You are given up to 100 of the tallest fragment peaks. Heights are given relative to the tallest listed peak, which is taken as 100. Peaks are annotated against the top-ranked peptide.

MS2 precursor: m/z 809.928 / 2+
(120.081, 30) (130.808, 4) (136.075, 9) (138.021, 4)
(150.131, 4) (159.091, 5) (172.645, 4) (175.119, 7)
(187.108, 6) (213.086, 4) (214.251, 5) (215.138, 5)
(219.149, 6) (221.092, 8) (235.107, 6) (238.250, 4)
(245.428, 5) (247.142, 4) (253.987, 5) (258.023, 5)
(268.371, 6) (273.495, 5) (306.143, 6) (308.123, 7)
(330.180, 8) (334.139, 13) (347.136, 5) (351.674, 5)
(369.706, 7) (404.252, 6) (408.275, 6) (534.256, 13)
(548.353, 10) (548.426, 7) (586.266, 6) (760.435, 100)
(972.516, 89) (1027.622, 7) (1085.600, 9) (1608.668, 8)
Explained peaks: 175.119 (y1); 548.353 (y4); 760.435 (y6); 972.516 (y8); 1085.600 (y9); 534.256 (b5); 330.180 (b3-18); 213.086 (int PD); 235.107 (int SF); 306.143 (int SFA); 334.139 (int FAD); 120.081 (imm F)
Assignment: LSFADLPDPDLFIR
Match probability: 90%
Mods: none; Elemental formula: C76H115N17O22; Monoisotopic mass: 1617.8403 Da; Cleavages seen: 5 of 13; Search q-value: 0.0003; Order not fixed by the main ion series: L1-D5, P7-D8, P9-D10, L11-I13

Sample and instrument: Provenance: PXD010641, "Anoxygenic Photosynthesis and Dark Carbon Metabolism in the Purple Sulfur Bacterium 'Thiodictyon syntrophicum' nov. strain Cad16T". The sample was prepared from Candidatus Thiodictyon syntrophicum str. Cad16. The sample: strain: Cad16T; genome: GCA_002813775.1; material: cells from in situ dialysis bag culture; medium: autotrophic Pfennig's medium II; setting: Lake Cadagno chemocline, in situ. Protein cleavage by trypsin. Spectra were acquired by HCD fragmentation; the instrument was Q Exactive.